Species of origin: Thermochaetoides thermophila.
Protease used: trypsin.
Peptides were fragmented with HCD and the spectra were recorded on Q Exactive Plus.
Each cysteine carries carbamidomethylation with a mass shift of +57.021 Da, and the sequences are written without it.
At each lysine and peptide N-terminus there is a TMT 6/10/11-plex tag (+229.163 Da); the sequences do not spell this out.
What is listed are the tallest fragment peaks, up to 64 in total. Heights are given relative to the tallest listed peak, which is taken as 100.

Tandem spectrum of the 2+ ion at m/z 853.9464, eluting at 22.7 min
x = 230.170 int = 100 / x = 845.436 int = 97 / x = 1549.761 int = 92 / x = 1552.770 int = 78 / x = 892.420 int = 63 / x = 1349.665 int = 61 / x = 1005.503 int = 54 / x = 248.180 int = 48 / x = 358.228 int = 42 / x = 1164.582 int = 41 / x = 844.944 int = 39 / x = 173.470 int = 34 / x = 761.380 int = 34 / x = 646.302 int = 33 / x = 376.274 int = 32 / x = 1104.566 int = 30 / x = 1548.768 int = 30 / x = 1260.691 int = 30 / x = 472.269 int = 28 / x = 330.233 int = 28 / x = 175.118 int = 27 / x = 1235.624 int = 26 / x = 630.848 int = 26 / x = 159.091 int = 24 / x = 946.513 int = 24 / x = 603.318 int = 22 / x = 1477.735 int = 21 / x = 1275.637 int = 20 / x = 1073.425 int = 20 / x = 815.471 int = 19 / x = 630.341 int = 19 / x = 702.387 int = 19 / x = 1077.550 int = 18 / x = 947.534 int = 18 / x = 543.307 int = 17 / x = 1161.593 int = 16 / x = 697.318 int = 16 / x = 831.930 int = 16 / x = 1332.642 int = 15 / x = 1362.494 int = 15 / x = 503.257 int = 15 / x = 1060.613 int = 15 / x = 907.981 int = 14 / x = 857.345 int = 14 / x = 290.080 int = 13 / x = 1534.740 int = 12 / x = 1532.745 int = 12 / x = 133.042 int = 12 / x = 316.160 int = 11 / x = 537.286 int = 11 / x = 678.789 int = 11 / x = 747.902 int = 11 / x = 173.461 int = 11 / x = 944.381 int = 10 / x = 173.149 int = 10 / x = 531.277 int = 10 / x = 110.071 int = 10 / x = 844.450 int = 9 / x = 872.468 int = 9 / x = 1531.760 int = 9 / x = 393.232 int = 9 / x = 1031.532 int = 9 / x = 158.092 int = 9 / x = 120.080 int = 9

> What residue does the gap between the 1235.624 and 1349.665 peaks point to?
The distance between the peaks is 114.041, which fits the residue mass of asparagine (N), 114.043.

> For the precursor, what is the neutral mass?
1705.878 Da, obtained as 2 × (m/z − 1.00728).

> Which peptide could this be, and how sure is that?
QNASMMLVGNVTGR, 0.99

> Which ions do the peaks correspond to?
y1 175.118; y6 603.318; y7 702.387; y8 815.471; y9 946.513; y10 1077.550; y11 1164.582; y12 1235.624; y13 1349.665; b1 358.228; b2 472.269; b3 543.307; b4 630.341; b5 761.380; b6 892.420; b7 1005.503; b8 1104.566; b9 1161.593; b10 1275.637; y1-NH3 158.092; y3-NH3 316.160; y13-NH3 1332.642; a1 330.233; precursor-H2O++ 844.944; precursor-NH3++ 845.436; cleaved tag 230.170

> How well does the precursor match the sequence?
Calculation gives m/z 853.9476, hence an error of -1.4 ppm.